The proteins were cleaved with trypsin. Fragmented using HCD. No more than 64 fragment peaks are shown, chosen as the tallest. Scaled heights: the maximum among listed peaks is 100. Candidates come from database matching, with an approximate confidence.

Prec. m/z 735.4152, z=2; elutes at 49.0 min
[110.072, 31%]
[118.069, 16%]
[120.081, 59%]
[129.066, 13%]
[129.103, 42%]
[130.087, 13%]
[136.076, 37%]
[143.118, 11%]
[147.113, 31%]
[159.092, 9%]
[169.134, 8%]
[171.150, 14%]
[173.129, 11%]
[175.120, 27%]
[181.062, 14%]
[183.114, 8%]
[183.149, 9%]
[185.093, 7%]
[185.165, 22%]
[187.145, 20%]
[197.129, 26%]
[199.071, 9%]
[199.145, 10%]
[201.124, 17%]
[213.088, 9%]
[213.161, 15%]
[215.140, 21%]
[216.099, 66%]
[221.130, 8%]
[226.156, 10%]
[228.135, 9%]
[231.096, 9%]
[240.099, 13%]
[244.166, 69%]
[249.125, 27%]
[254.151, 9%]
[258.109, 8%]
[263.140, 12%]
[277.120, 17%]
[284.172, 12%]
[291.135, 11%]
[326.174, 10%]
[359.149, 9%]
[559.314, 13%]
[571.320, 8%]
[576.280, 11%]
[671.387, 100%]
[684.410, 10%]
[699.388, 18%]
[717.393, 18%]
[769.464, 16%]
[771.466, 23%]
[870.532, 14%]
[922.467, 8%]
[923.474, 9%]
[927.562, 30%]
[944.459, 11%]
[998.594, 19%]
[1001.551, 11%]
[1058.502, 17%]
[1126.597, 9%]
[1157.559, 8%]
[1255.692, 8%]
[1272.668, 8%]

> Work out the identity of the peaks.
y1 (147.113), y2 (244.166), y5 (559.314), y7 (771.466), y8 (870.532), y9 (927.562), y10 (998.594), y12 (1255.692), b2 (215.140), y1-H2O (129.103), y1-NH3 (130.087), y2-H2O (226.156), b2-H2O (197.129), b3-H2O (326.174), a2 (187.145), internal-AGV (228.135)

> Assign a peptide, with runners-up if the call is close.
  ITEQAGVVLSLDPK (99%)

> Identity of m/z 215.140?
Ion b2 is the peak at m/z 215.140: the first 2 residues (IT), charge 1+.

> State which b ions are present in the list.
b2.

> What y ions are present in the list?
y1, y2, y5, y7, y8, y9, y10 and y12.

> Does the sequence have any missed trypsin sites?
No.